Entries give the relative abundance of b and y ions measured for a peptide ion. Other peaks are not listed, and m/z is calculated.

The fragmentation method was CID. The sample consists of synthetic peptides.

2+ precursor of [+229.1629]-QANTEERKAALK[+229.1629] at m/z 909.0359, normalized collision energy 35
1) Peak: 376.2757 / 639 = y1
2) Peak: 429.2659 / 50 = b2
3) Peak: 458.3187 / 20 = y6(2+)
4) Peak: 489.3598 / 50 = y2
5) Peak: 522.8400 / 10 = y7(2+)
6) Peak: 529.7750 / 10 = b7(2+)
7) Peak: 543.3088 / 220 = b3
8) Peak: 560.3969 / 20 = y3
9) Peak: 587.3613 / 20 = y8(2+)
10) Peak: 593.8225 / 20 = b8(2+)
11) Peak: 629.3411 / 100 = b9(2+)
12) Peak: 631.4340 / 20 = y4
13) Peak: 637.8851 / 230 = y9(2+)
14) Peak: 644.3565 / 10 = b4
15) Peak: 664.8596 / 10 = b10(2+)
16) Peak: 694.9066 / 999 = y10(2+)
17) Peak: 721.4017 / 30 = b11(2+)
18) Peak: 730.4252 / 30 = y11(2+)
19) Peak: 759.5290 / 330 = y5
20) Peak: 773.3991 / 80 = b5
21) Peak: 1186.6378 / 10 = b8
22) Peak: 1257.6749 / 40 = b9
23) Peak: 1274.7629 / 450 = y9
24) Peak: 1328.7120 / 40 = b10
25) Peak: 1388.8059 / 60 = y10
26) Peak: 1441.7960 / 699 = b11
27) Peak: 1459.8430 / 90 = y11

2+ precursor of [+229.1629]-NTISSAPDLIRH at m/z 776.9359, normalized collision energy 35
1) Peak: 344.2131 / 91 = b1
2) Peak: 445.2608 / 182 = b2
3) Peak: 538.3460 / 545 = y4
4) Peak: 558.3448 / 182 = b3
5) Peak: 645.3769 / 136 = b4
6) Peak: 699.4011 / 999 = b11(2+)
7) Peak: 732.4089 / 136 = b5
8) Peak: 750.4257 / 182 = y6
9) Peak: 803.4460 / 272 = b6
10) Peak: 821.4628 / 91 = y7
11) Peak: 908.4948 / 136 = y8
12) Peak: 995.5269 / 318 = y9
13) Peak: 1015.5258 / 772 = b8
14) Peak: 1108.6110 / 136 = y10
15) Peak: 1128.6099 / 91 = b9
16) Peak: 1209.6586 / 91 = y11
17) Peak: 1241.6938 / 91 = b10
18) Peak: 1397.7950 / 91 = b11

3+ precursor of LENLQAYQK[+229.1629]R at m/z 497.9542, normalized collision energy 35
1) Peak: 175.1190 / 80 = y1
2) Peak: 243.1339 / 220 = b2
3) Peak: 266.6920 / 30 = y2(2+)
4) Peak: 330.7213 / 70 = y3(2+)
5) Peak: 357.1768 / 60 = b3
6) Peak: 412.2530 / 170 = y4(2+)
7) Peak: 447.7716 / 200 = y5(2+)
8) Peak: 470.2609 / 90 = b4
9) Peak: 511.8009 / 410 = y6(2+)
10) Peak: 568.3429 / 230 = y7(2+)
11) Peak: 598.3195 / 30 = b5
12) Peak: 625.3644 / 999 = y8(2+)
13) Peak: 659.3718 / 90 = b9(2+)
14) Peak: 660.4354 / 50 = y3
15) Peak: 669.3566 / 110 = b6
16) Peak: 689.8857 / 240 = y9(2+)
17) Peak: 823.4988 / 20 = y4

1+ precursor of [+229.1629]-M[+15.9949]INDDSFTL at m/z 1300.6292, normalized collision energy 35
1) Peak: 377.2056 / 30 = b1
2) Peak: 490.2897 / 70 = b2
3) Peak: 604.3326 / 70 = b3
4) Peak: 719.3596 / 430 = b4
5) Peak: 834.3865 / 999 = b5
6) Peak: 921.4185 / 330 = b6
7) Peak: 924.4309 / 50 = y8
8) Peak: 1068.4869 / 739 = b7
9) Peak: 1169.5345 / 779 = b8

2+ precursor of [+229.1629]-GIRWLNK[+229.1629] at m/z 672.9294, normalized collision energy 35
1) Peak: 376.2757 / 450 = y1
2) Peak: 400.2757 / 919 = b2
3) Peak: 485.2952 / 80 = b6(2+)
4) Peak: 490.3187 / 100 = y2
5) Peak: 603.4027 / 80 = y3
6) Peak: 742.4562 / 120 = b4
7) Peak: 855.5402 / 170 = b5
8) Peak: 945.5831 / 999 = y5
9) Peak: 969.5831 / 310 = b6

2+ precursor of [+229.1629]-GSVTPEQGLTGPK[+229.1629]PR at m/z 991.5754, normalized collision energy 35
1) Peak: 374.2237 / 210 = b2
2) Peak: 473.2921 / 289 = b3
3) Peak: 574.3398 / 500 = b4
4) Peak: 671.3926 / 26 = b5
5) Peak: 704.9091 / 131 = y11(2+)
6) Peak: 726.4824 / 105 = y4
7) Peak: 755.4330 / 105 = y12(2+)
8) Peak: 783.5038 / 237 = y5
9) Peak: 800.4351 / 210 = b6
10) Peak: 804.9672 / 79 = y13(2+)
11) Peak: 848.4832 / 105 = y14(2+)
12) Peak: 855.9932 / 131 = b13(2+)
13) Peak: 884.5515 / 421 = y6
14) Peak: 904.5195 / 79 = b14(2+)
15) Peak: 928.4937 / 263 = b7
16) Peak: 1054.6571 / 158 = y8
17) Peak: 1098.5992 / 158 = b9
18) Peak: 1182.7156 / 237 = y9
19) Peak: 1199.6470 / 105 = b10
20) Peak: 1256.6685 / 26 = b11
21) Peak: 1311.7582 / 79 = y10
22) Peak: 1408.8110 / 999 = y11
23) Peak: 1509.8586 / 394 = y12
24) Peak: 1608.9271 / 79 = y13
25) Peak: 1695.9591 / 53 = y14
26) Peak: 1710.9790 / 105 = b13
27) Peak: 1808.0319 / 26 = b14

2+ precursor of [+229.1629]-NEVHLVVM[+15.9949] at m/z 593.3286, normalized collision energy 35
1) Peak: 265.1216 / 210 = y2
2) Peak: 355.1952 / 230 = b4(2+)
3) Peak: 364.1901 / 60 = y3
4) Peak: 411.7372 / 559 = b5(2+)
5) Peak: 461.2714 / 999 = b6(2+)
6) Peak: 473.2557 / 60 = b2
7) Peak: 477.2741 / 50 = y4
8) Peak: 510.8056 / 849 = b7(2+)
9) Peak: 572.3242 / 70 = b3
10) Peak: 614.3331 / 30 = y5
11) Peak: 709.3831 / 140 = b4
12) Peak: 713.4014 / 30 = y6
13) Peak: 822.4671 / 220 = b5
14) Peak: 921.5355 / 460 = b6
15) Peak: 1020.6039 / 30 = b7